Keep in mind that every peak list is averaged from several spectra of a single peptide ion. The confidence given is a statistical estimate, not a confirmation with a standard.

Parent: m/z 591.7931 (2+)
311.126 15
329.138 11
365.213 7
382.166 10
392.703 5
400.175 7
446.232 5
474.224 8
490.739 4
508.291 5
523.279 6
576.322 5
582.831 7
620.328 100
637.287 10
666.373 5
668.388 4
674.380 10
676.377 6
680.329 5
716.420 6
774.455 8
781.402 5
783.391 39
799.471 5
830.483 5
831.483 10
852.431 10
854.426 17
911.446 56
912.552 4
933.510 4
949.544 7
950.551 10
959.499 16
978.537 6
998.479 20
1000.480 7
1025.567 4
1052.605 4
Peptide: (ac)-AASGAYPGTAFK
Confidence: 99%
Chemical formula: C54H79N13O17 | Theoretical neutral mass: 1181.5717 Da | Explained intensity: 63% | Bonds covered: 7 of 11 | Stretches of unproven order: A1-A2, G8-T9, A10-K12
What each peak is: 311.126 [b4-H2O] | 329.138 [b4] | 365.213 [y3] | 382.166 [b5-H2O] | 400.175 [b5] | 474.224 [PGTAF internal] | 490.739 [y10-H2O++] | 523.279 [y5] | 620.328 [y6] | 783.391 [y7] | 854.426 [y8] | 911.446 [y9] | 998.479 [y10]

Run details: The sample derives from Zea mays. Fragmentation used: CID.